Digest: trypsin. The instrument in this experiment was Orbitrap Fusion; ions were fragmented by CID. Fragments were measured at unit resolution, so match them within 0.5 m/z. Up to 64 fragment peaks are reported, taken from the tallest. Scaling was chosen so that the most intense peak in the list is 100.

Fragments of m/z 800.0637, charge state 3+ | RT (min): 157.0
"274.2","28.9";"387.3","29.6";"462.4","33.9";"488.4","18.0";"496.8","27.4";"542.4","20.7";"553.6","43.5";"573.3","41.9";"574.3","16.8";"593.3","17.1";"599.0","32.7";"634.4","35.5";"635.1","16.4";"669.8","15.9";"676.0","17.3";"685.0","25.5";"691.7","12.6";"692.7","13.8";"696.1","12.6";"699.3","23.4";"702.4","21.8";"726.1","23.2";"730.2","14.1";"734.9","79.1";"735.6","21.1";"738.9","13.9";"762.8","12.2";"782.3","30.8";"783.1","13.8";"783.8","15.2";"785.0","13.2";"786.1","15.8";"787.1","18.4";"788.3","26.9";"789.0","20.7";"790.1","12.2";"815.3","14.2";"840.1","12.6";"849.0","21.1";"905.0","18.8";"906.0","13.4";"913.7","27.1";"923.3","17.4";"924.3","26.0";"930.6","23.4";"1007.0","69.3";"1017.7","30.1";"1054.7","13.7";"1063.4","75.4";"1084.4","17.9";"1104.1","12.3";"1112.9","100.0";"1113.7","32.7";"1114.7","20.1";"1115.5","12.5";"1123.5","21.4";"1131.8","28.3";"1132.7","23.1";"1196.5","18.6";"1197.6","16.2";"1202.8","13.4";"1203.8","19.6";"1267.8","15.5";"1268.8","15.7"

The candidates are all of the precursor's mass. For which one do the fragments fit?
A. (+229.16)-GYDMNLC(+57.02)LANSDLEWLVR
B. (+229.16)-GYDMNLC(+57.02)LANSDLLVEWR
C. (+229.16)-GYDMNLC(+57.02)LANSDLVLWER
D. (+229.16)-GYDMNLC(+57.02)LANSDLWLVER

A. The counts of b and y ions that match are 13 for A, 10 for B, 10 for C and 10 for D.

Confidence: 99%
Assignments: 274.2 (y2) | 387.3 (y3) | 462.4 (b6²⁺) | 573.3 (y4) | 574.3 (y4 13C) | 599.0 (b8²⁺) | 634.4 (b9²⁺) | 691.7 (b10²⁺) | 702.4 (y5) | 726.1 (b11-H2O²⁺) | 734.9 (b11²⁺) | 815.3 (y6) | 840.1 (b13-H2O²⁺) | 849.0 (b13²⁺) | 913.7 (b14²⁺) | 930.6 (y7) | 1017.7 (y8) | 1063.4 (b16²⁺) | 1112.9 (b17²⁺) | 1131.8 (y9) | 1132.7 (y9 13C) | 1196.5 (b8) | 1197.6 (b8 13C) | 1202.8 (y10) | 1267.8 (b9)